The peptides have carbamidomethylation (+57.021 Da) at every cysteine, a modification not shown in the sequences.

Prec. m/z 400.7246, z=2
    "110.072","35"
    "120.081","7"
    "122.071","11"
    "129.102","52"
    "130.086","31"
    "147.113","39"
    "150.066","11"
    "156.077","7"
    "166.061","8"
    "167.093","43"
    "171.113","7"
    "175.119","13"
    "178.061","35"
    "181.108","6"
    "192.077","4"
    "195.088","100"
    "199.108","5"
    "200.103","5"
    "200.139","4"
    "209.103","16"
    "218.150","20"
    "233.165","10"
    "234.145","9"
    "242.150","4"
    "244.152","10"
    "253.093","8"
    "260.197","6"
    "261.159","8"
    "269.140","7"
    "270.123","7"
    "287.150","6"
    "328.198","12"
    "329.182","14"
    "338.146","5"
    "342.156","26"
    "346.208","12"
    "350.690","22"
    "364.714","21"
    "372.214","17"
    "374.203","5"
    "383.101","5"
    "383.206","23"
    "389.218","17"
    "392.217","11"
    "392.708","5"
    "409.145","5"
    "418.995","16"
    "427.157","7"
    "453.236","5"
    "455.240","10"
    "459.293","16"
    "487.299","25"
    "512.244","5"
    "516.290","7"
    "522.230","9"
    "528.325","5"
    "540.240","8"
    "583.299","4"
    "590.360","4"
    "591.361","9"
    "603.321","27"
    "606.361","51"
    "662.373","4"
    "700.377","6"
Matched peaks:
110.07 → Imm-H
120.08 → Imm-F
129.10 → y1-H2O
130.09 → y1-NH3
147.11 → y1
167.09 → a2
195.09 → b2
200.10 → internal-QA
200.14 → y2-H2O
218.15 → y2
233.17 → internal-FI-CO
242.15 → internal-IQ
261.16 → internal-FI
328.20 → y3-H2O
329.18 → y3-NH3
342.16 → b3
346.21 → y3
372.21 → y6^2
389.22 → internal-FIQ
455.24 → b4
459.29 → y4
583.30 → b5
606.36 → y5
Candidate: GHFIQAK
Reliability: near certain
Lower-ranked matches: none close
Mods: none
Mass error: +0.7 ppm
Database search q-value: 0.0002
Protein: 64 kDa mitochondrial nadh dehydrogenase (A0A0F7SHM6)
Location: 209-215
Residues whose order the peaks leave open: none

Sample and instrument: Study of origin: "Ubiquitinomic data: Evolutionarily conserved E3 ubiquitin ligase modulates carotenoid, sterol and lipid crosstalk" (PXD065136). Sample species: Phaffia rhodozyma. Digest: trypsin. Precursors were fragmented using HCD; instrument: Q Exactive HF-X.